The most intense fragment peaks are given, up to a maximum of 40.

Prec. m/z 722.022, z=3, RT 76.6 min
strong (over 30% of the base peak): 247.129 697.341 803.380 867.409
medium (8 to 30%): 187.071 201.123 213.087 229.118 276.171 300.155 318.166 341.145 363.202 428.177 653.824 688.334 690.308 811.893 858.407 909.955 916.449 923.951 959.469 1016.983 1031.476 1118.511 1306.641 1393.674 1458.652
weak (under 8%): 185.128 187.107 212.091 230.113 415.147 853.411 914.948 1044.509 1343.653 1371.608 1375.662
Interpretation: FKSPDDPSRYISPDQLADL (0.99)
Chemical formula: C96H146N24O33 | Cleavages seen: 10 of 18 | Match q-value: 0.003 | Protein: Alpha-enolase (ENO1, P06733) | Protein positions: 261-279 | Observed mass: 2163.044 Da
Peak annotations:
867.409	b15^2+
247.129	y2
697.341	b12^2+
803.380	b14^2+
276.171	b2
923.951	b16^2+
653.824	b11^2+
1016.983	b18^2+
341.145	PDQ internal
201.123	IS internal
959.469	b17^2+
690.308	b6
187.071	AD internal
363.202	b3
688.334	b12-18^2+
300.155	y3-18
428.177	SPDQ internal
229.118	y2-18
1306.641	b11
213.087	PD internal
318.166	y3
1393.674	b12
185.128	LA internal
1375.662	b12-18
415.147	SPDD internal
914.948	b16-18^2+

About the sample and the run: Source organism: Homo sapiens. The study tests how the acetonitrile concentration used to elute MHC class I ligands from C18 cartridges changes which ligands are recovered, including modified peptides and allele-specific ligands. Immunoprecipitated MHC eluates from one cell line lysate were split and eluted with 5%, 20%, 35%, 50% acetonitrile or a sequential mix. The data also support a new MHC class I ligand prediction algorithm. Sample details: strain: LP-1; material: cell line MHC class I immunopeptides; extract: 20% acetonitrile C18 elution. The workflow contained no protease digestion step. Acquisition: HCD on Q Exactive.